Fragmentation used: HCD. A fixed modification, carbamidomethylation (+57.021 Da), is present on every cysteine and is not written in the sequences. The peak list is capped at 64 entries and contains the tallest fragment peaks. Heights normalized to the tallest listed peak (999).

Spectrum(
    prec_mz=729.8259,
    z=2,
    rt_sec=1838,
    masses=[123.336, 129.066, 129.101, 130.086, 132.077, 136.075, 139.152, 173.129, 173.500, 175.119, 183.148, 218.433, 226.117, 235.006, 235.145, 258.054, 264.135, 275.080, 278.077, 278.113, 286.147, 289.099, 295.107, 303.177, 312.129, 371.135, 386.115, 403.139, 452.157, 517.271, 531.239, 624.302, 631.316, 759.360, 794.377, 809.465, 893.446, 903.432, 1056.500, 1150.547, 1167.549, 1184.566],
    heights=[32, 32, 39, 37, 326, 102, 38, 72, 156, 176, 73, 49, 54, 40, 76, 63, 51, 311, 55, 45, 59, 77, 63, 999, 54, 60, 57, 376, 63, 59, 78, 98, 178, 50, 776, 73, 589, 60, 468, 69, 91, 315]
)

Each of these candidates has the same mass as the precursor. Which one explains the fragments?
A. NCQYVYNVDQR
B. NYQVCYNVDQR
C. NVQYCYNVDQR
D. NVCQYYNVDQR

It's A: NCQYVYNVDQR. Match counts for b and y ions: 10 for A, 6 for B, 5 for C and 5 for D.

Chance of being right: 99%
Annotation: 136.075 -> immonium Y | 175.119 -> y(1) | 258.054 -> b(2)-NH3 | 275.080 -> b(2) | 278.113 -> int(YN) | 286.147 -> y(2)-NH3 | 303.177 -> y(2) | 386.115 -> b(3)-NH3 | 403.139 -> b(3) | 452.157 -> int(CQY) | 517.271 -> y(4) | 631.316 -> y(5) | 794.377 -> y(6) | 893.446 -> y(7) | 1056.500 -> y(8) | 1167.549 -> y(9)-NH3 | 1184.566 -> y(9)